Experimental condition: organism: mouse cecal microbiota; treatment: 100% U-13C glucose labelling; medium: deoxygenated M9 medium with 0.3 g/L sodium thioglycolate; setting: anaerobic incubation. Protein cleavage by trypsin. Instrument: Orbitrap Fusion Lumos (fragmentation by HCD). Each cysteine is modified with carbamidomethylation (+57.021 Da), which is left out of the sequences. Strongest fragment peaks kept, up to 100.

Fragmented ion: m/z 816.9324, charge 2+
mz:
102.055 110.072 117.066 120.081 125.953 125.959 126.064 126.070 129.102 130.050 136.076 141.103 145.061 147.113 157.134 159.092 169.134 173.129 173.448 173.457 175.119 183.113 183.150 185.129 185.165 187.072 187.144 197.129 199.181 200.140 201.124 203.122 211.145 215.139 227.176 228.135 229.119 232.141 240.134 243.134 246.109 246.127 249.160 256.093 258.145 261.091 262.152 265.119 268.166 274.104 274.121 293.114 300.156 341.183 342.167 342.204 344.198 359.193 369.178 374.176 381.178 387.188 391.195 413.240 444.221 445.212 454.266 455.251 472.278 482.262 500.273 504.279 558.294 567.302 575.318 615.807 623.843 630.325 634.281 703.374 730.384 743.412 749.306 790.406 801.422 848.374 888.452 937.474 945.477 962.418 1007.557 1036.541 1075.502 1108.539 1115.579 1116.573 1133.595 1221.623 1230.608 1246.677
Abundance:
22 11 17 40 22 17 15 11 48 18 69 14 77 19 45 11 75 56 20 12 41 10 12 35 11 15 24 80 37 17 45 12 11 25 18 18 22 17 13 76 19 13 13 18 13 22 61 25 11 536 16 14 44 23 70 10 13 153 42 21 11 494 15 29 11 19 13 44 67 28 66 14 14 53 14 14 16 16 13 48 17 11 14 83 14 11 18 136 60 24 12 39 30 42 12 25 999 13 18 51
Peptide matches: {"SGEIIPVFSGAAIESR": 0.99}
Modifications: none; Precursor mass error: -1.0 ppm; Backbone bonds with an ion: 13 of 15; Measured neutral mass: 1631.850 Da
Peak assignments:
mz,ion
102.055,imm. E
117.066,a2
120.081,imm. F
145.061,b2
157.134,internal AI-CO
169.134,internal PV-CO
175.119,y1
183.150,internal IP-CO
185.129,internal AI
187.072,internal GE
197.129,internal PV
199.181,internal II-CO
211.145,internal IP
215.139,internal EI-CO
227.176,internal II
243.134,internal EI
246.109,a3
256.093,b3-H2O
262.152,y2
274.104,b3
300.156,internal GEI
344.198,internal PVF
359.193,a4
369.178,b4-H2O
387.188,b4
391.195,y3
413.240,internal GEII
472.278,a5
482.262,b5-H2O
500.273,b5
504.279,y4
558.294,y5-NH3
567.302,y11^2+
575.318,y5
623.843,y12^2+
703.374,y7
790.406,y8
937.474,y9
1036.541,y10
1115.579,y11-H2O
1116.573,y11-NH3
1133.595,y11
1246.677,y12